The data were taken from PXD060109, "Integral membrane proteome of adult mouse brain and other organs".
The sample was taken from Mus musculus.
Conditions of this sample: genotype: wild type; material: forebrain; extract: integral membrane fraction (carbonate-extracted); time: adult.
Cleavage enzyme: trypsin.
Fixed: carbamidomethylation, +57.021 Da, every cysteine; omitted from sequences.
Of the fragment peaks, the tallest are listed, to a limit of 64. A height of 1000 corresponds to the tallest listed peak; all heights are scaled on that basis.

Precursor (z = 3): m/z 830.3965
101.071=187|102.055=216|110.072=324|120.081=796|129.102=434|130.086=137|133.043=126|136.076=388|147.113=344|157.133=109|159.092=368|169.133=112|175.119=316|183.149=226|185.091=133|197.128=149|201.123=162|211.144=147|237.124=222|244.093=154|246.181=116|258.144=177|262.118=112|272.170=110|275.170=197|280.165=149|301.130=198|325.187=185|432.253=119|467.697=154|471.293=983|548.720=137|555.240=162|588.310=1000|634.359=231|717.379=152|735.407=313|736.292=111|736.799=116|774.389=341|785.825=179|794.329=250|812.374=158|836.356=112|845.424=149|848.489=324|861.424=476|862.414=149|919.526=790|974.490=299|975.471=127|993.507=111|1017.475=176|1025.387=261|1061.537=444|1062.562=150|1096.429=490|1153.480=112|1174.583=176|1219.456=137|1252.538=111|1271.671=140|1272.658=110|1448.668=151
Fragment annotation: 101.071 [imm(Q)], 110.072 [imm(H)], 120.081 [imm(F)], 129.102 [y1-H2O+], 130.086 [y1-NH3+], 133.043 [imm(C(cam))], 136.076 [imm(Y)], 147.113 [y1+], 169.133 [int PV-CO], 197.128 [int PV], 258.144 [y2-NH3+], 262.118 [int FN], 275.170 [y2+], 301.130 [b2+], 325.187 [int PVQ], 471.293 [y4+], 548.720 [b9++], 634.359 [y5+], 717.379 [y6-H2O+], 735.407 [y6+], 736.292 [b12++], 736.799 [b12++ M+1], 785.825 [b13++], 794.329 [b6+], 848.489 [y7+], 919.526 [y8+], 1025.387 [b8+], 1096.429 [b9+]
Top hit: HYLCGYCAAFNNVAITYPVQK [firm, 99%]
Molecular formula: C113H165N29O31S2; Precursor error: +0.4 ppm; Cleavages seen: 12 of 20; Species: Mus musculus
Further peaks fit a co-eluting peptide: ATETAEEEDDQPLSLSWPTNTR, charge 3, m/z 830.72; its peaks: 175.119 [y1+], 588.310 [y5+], 774.389 [y6+], 861.424 [y7+], 1061.537 [y9+], 1219.456 [b11+], 1271.671 [y11+]